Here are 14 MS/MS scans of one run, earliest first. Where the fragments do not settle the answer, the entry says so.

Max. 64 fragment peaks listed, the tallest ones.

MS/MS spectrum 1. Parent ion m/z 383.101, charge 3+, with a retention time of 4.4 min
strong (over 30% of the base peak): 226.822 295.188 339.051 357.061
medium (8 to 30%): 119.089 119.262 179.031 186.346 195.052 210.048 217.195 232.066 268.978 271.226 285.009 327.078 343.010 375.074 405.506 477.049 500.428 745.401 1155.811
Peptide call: no peptide assigned
Neutral mass: 1146.281 Da

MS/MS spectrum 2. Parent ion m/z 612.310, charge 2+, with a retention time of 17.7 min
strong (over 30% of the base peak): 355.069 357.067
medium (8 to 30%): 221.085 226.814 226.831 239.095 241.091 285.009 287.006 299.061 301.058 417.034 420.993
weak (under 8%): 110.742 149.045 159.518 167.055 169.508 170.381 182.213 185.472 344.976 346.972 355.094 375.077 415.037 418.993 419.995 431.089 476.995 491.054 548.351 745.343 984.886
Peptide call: no confident match
Neutral mass: 1222.605 Da

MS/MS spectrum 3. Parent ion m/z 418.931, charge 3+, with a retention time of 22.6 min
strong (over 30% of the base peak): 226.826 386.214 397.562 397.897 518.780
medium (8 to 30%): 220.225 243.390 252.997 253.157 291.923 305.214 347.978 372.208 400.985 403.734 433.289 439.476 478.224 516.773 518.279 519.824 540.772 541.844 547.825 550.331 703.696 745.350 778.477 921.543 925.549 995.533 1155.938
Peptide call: unidentified
Neutral mass: 1253.771 Da

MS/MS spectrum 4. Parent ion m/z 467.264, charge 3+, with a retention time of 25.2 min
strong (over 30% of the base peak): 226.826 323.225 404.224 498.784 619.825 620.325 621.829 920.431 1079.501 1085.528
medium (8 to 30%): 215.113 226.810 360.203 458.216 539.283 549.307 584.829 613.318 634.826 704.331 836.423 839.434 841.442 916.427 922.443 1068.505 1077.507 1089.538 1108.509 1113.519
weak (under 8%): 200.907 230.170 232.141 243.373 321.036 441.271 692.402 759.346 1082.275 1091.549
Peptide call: no peptide assigned
Neutral mass: 1398.770 Da

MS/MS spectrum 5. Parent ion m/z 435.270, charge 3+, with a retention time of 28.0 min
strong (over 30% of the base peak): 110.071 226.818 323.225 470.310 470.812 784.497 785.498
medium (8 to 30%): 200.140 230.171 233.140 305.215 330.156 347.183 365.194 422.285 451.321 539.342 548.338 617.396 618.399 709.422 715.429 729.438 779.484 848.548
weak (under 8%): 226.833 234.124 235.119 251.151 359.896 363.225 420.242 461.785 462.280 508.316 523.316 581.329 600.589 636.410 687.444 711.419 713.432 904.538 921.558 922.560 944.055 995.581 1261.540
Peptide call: no reliable match
Neutral mass: 1302.788 Da

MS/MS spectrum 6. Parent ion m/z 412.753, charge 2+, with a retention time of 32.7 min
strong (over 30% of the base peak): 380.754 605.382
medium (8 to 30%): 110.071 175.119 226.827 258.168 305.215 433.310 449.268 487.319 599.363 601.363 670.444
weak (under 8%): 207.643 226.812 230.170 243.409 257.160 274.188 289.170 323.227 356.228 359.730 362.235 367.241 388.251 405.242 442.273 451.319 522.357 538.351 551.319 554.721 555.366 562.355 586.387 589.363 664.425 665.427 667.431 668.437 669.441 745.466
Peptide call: unidentified
Neutral mass: 823.491 Da

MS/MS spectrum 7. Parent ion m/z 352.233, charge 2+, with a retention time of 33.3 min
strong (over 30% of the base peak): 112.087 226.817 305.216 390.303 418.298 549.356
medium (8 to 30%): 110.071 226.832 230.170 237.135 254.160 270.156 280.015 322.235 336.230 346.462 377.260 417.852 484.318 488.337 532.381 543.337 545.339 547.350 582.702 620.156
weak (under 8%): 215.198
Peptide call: no confident match
Neutral mass: 702.451 Da

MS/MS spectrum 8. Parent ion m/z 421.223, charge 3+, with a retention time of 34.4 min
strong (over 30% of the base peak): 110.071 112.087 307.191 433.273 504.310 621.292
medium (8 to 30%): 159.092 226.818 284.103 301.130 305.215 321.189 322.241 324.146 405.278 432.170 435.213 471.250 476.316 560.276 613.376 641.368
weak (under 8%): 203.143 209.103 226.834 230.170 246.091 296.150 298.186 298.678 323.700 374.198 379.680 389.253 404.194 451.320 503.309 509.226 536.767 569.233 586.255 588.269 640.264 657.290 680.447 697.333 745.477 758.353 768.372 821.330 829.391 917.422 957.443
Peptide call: unknown
Neutral mass: 1260.647 Da

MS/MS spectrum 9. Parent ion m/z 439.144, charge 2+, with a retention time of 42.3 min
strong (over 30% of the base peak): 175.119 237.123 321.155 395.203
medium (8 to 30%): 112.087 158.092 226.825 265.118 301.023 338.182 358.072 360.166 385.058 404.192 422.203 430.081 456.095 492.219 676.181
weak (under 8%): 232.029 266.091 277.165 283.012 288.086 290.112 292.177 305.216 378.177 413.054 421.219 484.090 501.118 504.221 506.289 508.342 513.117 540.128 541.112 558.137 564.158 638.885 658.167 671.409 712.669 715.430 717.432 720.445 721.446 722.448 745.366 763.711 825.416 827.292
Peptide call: no confident match
Neutral mass: 876.273 Da

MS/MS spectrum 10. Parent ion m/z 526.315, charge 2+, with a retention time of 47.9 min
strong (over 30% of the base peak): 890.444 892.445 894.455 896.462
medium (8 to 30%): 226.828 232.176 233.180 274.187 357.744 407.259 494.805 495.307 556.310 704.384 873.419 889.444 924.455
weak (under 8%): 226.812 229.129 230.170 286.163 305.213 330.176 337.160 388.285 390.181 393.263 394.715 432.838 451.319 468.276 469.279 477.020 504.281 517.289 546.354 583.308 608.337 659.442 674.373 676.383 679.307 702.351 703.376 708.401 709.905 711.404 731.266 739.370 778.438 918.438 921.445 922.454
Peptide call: no reliable match
Neutral mass: 1050.615 Da

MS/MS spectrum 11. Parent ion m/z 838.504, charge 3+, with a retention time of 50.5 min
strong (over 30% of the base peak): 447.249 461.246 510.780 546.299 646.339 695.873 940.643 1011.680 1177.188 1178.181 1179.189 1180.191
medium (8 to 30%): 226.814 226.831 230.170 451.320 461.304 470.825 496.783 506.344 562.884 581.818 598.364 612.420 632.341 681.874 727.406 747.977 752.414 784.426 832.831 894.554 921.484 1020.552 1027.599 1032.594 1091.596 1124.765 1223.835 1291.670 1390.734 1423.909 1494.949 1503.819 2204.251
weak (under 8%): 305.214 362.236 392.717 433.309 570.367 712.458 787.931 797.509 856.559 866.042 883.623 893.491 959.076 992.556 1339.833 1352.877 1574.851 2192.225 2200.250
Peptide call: (+304.21)-HYESLDIGAVLQK(+304.21)K(+304.21)
ID confidence: 75%
Competing matches: nothing close
Neutral mass: 2512.490 Da
Fragment annotation: 451.320 y1, 883.623 y2, 1011.680 y3, 506.344 y3++, 1124.765 y4, 562.884 y4++, 1223.835 y5, 612.420 y5++, 433.309 y1-H2O, 832.831 prec-NH3+++, 305.214 whole tag
Looks chimeric with: (+304.21)-GVHEGHVAAEVIAGK(+304.21)K(+304.21), 3+, precursor 838.84. Ions: 461.304 b2, 598.364 b3, 727.406 b4, 784.426 b5, 921.484 b6, 940.643 y3, 1020.552 b7, 1091.596 b8, 1291.670 b10, 1352.877 y7, 1390.734 b11, 1423.909 y8, 1494.949 y9, 1503.819 b12

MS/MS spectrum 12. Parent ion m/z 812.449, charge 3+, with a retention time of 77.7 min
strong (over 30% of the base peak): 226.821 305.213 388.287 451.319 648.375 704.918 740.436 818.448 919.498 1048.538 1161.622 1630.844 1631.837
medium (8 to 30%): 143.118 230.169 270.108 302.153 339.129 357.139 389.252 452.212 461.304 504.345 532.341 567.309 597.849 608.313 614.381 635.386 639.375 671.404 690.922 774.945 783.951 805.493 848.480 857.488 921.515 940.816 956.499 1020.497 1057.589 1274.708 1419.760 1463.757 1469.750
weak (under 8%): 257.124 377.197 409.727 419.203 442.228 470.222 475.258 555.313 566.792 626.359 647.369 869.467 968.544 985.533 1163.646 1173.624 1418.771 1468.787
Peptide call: no confident match
Neutral mass: 2434.325 Da

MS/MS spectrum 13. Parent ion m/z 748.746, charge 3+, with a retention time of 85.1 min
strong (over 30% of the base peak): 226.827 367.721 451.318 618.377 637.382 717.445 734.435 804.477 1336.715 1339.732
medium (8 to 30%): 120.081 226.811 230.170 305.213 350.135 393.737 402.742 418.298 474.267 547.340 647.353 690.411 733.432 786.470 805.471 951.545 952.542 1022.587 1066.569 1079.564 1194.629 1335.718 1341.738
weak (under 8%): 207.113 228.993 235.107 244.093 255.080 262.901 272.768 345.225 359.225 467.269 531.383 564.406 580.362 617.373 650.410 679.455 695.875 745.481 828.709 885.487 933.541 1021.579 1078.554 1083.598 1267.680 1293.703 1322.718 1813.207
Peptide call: none found
Neutral mass: 2243.216 Da

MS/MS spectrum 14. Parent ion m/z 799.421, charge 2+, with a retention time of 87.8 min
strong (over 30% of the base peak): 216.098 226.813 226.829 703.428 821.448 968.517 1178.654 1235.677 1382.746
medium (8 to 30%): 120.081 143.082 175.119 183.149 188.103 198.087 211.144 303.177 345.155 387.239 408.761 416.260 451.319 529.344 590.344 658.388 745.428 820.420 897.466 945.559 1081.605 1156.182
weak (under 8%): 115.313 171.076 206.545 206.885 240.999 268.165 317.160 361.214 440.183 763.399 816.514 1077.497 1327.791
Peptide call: not identified
Neutral mass: 1596.827 Da

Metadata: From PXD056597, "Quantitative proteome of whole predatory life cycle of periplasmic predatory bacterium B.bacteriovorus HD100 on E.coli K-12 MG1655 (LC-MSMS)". In terms of species, the sample is from Bdellovibrio bacteriovorus HD100. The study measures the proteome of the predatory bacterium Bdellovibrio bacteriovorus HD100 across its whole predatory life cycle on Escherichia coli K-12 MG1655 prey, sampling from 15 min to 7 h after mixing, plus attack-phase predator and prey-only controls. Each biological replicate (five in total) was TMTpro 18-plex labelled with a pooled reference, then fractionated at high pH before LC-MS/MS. Recorded for this sample: strain: HD100 and K-12 MG1655; material: cell pellet; genotype: wild type; medium: Ca/HEPES buffer. Proteolytic enzyme: trypsin. Spectra from Orbitrap Fusion Lumos.